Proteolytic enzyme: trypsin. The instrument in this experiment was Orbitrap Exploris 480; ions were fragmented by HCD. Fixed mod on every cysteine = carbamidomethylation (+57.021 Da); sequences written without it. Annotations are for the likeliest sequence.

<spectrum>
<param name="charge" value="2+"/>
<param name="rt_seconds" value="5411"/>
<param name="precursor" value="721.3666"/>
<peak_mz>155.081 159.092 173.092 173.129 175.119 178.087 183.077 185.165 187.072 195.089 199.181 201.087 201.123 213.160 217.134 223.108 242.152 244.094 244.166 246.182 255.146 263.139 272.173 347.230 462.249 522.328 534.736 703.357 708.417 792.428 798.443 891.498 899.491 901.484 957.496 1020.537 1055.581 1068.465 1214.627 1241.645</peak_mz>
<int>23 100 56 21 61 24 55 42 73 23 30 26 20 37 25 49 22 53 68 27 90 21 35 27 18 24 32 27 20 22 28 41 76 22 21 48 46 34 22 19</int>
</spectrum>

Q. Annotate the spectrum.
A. a2 (173.09), b2-18 (183.08), b2 (201.09), int GEG (244.09), y2 (246.18), y4 (522.33), y6 (798.44), y7 (899.49), y9 (1055.58), y11 (1241.65)

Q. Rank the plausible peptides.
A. EAGEGVTFEYLVK [99%]

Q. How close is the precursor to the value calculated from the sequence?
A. Taking 721.3641 as the calculated m/z, the error equals +3.5 ppm.

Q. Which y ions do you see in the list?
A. y2, y4, y6, y7, y9 and y11.

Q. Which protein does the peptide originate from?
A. N-acyl-aliphatic-L-amino acid amidohydrolase (A0A8R2M5Y1), residues 294 to 306.

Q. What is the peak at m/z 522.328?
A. m/z 522.328 is labelled y4, which refers to the last 4 residues (YLVK), charge 1+.